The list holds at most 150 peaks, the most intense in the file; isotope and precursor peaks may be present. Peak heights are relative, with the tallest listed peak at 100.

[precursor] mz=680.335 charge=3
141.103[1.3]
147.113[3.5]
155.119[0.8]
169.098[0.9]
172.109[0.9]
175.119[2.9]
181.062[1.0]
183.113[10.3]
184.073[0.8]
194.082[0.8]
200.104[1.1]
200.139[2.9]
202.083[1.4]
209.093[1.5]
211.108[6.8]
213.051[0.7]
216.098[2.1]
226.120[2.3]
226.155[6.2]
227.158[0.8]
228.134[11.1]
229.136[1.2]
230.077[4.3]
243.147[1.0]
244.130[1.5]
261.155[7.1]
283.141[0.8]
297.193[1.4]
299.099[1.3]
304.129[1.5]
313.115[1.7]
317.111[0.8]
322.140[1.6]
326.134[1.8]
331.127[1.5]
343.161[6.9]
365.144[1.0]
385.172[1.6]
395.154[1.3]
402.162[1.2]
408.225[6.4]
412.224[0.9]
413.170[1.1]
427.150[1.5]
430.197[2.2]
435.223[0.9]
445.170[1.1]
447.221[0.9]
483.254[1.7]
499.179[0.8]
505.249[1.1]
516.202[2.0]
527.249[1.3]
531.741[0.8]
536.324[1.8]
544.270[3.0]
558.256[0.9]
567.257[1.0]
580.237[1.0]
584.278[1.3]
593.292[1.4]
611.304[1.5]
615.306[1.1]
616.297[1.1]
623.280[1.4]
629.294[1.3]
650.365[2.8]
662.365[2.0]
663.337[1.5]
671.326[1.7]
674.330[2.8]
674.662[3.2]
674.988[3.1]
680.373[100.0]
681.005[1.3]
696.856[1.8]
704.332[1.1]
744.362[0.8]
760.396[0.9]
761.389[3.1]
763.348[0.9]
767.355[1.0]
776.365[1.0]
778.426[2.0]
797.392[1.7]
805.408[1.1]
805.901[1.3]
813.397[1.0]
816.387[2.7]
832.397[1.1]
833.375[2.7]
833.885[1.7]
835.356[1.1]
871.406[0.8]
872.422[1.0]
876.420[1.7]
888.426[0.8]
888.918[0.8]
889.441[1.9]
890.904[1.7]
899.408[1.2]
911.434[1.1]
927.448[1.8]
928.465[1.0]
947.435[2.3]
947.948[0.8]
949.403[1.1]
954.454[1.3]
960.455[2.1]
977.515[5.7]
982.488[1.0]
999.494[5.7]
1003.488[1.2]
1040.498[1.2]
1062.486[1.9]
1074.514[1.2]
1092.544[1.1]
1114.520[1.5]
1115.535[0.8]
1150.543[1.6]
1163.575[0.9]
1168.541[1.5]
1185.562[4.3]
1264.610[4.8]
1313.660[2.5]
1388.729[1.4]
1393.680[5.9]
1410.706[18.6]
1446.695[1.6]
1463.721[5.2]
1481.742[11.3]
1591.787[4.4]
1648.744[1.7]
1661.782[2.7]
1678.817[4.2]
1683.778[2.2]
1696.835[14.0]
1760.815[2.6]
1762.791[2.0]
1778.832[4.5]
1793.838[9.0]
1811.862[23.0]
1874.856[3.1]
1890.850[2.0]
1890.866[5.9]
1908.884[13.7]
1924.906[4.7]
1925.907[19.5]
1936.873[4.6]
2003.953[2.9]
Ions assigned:
int(AP-CO)	141.103
y1	147.113
int(AP)	169.098
int(QA-CO)	172.109
int(QA)	200.104
a2	200.139
int(ND-CO)	202.083
b2-NH3	211.108
int(SQ)	216.098
int(PK)	226.155
int(PK) iso1	227.158
b2	228.134
b2 iso1	229.136
int(ND)	230.077
y2-H2O	243.147
y2-NH3	244.130
y2	261.155
int(APK)	297.193
int(NDS-H2O)	299.099
int(DSQ-H2O)	313.115
int(NDS)	317.111
b3-NH3	326.134
int(DSQ)	331.127
b3	343.161
int(DSQA)	402.162
y3	408.225
b4-NH3	413.170
b4	430.197
int(NDSQ)	445.170
b10++	531.741
y4	536.324
b5	558.256
b11++	567.257
y10-H2O++	584.278
y10++	593.292
b6	629.294
y5	650.365
parent-H2O+++	674.330
parent-H2O+++ iso1	674.662
y12-H2O++	696.856
y6-NH3	761.389
y6	778.426
y14++	805.408
b15++	816.387
y7-NH3	889.441
y17-H2O++	954.454
y8	977.515
b10	1062.486
y9	1114.520
y10-NH3	1168.541
y10	1185.562
y11	1313.660
y12-NH3	1393.680
y12	1410.706
y13-H2O	1463.721
y13	1481.742
y14-H2O	1591.787
y15-H2O	1678.817
y15	1696.835
b16-H2O	1760.815
b16	1778.832
y16-H2O	1793.838
y16	1811.862
b17-H2O	1874.856
y17-NH3	1908.884
y17	1925.907
Top candidate: LNDSQAPKADAQQNKFNK, carrying a sodium ion in place of a proton (+21.982 Da) at an undetermined site
How sure: 0.90
Protein: Immunoglobulin G-binding protein A (spa, P38507) | Residues: 85-102 | Protein's organism: Staphylococcus aureus | Observed mass: 2037.983 Da

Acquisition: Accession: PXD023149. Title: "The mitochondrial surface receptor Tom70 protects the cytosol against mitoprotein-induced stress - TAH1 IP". Derived from Saccharomyces cerevisiae. Sample conditions: material: cell lysate; extract: GFP-Trap immunoprecipitate. Cleavage enzyme: trypsin. The instrument used was Q Exactive HF. Note that fragments of known charge are reported as if singly charged.